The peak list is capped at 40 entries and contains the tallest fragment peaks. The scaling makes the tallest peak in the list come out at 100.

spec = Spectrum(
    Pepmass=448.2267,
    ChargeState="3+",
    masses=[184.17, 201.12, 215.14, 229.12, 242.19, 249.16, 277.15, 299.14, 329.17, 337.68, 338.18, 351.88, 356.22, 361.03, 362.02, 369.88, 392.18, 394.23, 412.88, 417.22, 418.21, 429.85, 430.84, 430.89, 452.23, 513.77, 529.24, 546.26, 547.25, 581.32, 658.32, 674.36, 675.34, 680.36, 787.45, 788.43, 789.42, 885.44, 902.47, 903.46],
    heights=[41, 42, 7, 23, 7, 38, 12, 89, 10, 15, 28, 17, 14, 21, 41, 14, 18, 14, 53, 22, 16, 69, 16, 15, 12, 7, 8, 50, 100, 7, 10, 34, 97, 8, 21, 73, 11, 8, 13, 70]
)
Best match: YYLDLKENQ[+0.9840]R
Chance of being right: 0.80
Next best: YYLDLKEN[+0.9840]QR (0.15)
Measured neutral mass: 1341.658 Da
Ions assigned for the first candidate: 201.12 internal-LD-CO | 229.12 internal-LD | 242.19 internal-LK | 249.16 internal-YL-CO | 277.15 internal-YL | 299.14 a2 | 329.17 y5-H2O^2+ | 338.18 y5^2+ | 392.18 internal-YLD | 418.21 y3 | 452.23 y7^2+ | 529.24 y4-H2O | 547.25 y4 | 658.32 y5-NH3 | 675.34 y5 | 788.43 y6 | 885.44 y7-H2O | 903.46 y7

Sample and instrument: Taxon: Homo sapiens. Experimental condition: strain: Jurkat Flp-In T-REx; material: GFP-trap immunoprecipitate from cell lysate. Proteins were cut into peptides with trypsin. The instrument was Q Exactive. Fragment peaks have been charge-reduced to 1+ wherever their charge could be determined.